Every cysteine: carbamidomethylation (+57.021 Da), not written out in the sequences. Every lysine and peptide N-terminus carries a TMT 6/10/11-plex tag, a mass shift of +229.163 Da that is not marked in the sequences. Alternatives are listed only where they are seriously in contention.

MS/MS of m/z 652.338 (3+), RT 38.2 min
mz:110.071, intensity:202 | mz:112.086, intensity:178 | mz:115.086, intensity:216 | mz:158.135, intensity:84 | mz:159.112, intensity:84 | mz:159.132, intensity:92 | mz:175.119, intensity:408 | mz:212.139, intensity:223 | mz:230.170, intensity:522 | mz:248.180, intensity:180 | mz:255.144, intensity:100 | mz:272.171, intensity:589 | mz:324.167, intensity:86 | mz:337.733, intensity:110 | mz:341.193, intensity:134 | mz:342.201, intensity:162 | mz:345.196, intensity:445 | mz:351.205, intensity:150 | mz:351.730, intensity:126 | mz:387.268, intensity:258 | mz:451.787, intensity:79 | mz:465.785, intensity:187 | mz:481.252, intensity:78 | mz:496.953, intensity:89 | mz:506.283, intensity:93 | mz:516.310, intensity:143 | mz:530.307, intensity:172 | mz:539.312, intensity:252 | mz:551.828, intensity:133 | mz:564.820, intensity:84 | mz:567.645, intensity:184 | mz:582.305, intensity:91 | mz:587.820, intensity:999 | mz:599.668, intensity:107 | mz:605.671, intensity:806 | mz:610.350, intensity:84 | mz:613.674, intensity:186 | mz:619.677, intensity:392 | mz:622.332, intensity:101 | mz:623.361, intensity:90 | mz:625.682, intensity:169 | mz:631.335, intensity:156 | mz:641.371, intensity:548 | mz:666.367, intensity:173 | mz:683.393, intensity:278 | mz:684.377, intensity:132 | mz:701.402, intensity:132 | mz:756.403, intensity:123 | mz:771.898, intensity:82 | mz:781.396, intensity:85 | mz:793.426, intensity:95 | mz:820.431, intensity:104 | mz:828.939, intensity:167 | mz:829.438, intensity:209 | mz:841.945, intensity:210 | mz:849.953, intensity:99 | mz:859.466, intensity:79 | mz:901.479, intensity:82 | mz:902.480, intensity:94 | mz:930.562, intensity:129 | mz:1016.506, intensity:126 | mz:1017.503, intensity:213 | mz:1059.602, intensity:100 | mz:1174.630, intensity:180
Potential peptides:
- DKVEEN[Deamidated]S[Phospho]VRSPR, probability 75%
Neutral mass: 1953.992 Da
Peak identities: 587.82 is b(6)(2+), 272.17 is y(2), 230.17 is tag ion, 345.20 is b(1), 175.12 is y(1), 619.68 is precursor-H3PO4(3+), 683.39 is y(6)-H3PO4, 465.79 is b(4)(2+), 1174.63 is b(6), 112.09 is immonium R-NH3, 530.31 is b(5)(2+), 342.20 is y(6)-H3PO4(2+), 341.19 is y(3)-H2O, 930.56 is b(4), 351.73 is b(2)(2+), 622.33 is b(7)-H3PO4(2+), 255.14 is y(2)-NH3, 1059.60 is b(5), 793.43 is b(10)-H3PO4(2+)

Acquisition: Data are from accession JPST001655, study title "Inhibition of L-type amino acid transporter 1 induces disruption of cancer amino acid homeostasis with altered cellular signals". Sample organism: Homo sapiens. Sample conditions: material: biliary tract cancer cells; strain: KKU-100; time: 30 min; extract: Fe(III)-IMAC phosphopeptide enrichment. The peptides come from proteins digested with trypsin. Analysis was carried out on Q Exactive.